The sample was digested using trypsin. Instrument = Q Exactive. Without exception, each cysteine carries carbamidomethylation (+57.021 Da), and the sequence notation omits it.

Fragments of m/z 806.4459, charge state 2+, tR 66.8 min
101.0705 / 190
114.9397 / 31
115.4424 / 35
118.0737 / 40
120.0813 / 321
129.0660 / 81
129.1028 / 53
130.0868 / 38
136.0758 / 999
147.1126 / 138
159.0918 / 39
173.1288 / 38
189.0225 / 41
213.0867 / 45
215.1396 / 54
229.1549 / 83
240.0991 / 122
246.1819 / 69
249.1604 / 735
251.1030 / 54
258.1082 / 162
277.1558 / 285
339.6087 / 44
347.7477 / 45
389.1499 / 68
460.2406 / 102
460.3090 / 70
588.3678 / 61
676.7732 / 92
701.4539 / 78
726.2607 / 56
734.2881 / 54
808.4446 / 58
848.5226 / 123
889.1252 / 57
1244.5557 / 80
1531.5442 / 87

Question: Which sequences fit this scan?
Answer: YLEQMVFIQTIVK, probability 0.99

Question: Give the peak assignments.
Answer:
* 147.1126 = y1
* 246.1819 = y2
* 460.3090 = y4
* 588.3678 = y5
* 701.4539 = y6
* 848.5226 = y7
* 277.1558 = b2
* 129.1028 = y1-H2O
* 130.0868 = y1-NH3
* 229.1549 = y2-NH3
* 249.1604 = a2
* 215.1396 = TI internal
* 240.0991 = EQ-H2O internal
* 258.1082 = EQ internal
* 389.1499 = EQM internal
* 101.0705 = Q immonium
* 120.0813 = F immonium
* 136.0758 = Y immonium

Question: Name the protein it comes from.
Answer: TPR protein (TPE_1563, S6A082, Treponema pedis), residues 372 to 384.

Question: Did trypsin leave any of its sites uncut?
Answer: The peptide contains none.

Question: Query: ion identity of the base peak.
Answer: m/z 136.0758, ion Y immonium, the immonium ion of tyrosine.